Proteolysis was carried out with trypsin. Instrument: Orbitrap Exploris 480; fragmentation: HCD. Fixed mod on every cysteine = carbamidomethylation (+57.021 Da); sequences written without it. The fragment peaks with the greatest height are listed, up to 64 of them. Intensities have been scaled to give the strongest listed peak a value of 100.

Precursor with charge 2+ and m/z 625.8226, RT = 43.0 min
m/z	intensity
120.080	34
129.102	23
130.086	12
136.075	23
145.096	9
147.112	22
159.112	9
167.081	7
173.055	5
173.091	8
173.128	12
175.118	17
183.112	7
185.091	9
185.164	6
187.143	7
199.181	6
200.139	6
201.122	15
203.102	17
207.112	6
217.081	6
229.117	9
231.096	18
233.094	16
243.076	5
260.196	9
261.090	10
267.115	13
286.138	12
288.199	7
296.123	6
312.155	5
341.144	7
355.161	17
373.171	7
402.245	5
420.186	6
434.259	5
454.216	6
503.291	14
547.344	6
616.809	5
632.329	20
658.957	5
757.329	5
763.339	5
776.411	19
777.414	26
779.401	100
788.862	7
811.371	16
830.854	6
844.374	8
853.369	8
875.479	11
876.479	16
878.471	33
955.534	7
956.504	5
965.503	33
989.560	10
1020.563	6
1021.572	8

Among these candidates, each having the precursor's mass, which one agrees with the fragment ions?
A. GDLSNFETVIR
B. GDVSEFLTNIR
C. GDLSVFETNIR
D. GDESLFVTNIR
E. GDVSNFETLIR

Pick C, GDLSVFETNIR.

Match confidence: 0.99
Peak assignments: y6 at 779.40, Imm-F at 120.08, y7 at 878.47, y8 at 965.50, y5 at 632.33, y1 at 175.12, b4-H2O at 355.16, y4 at 503.29, b3 at 286.14, b4 at 373.17, y2 at 288.20, b2 at 173.06, y3 at 402.25, precursor-H2O++ at 616.81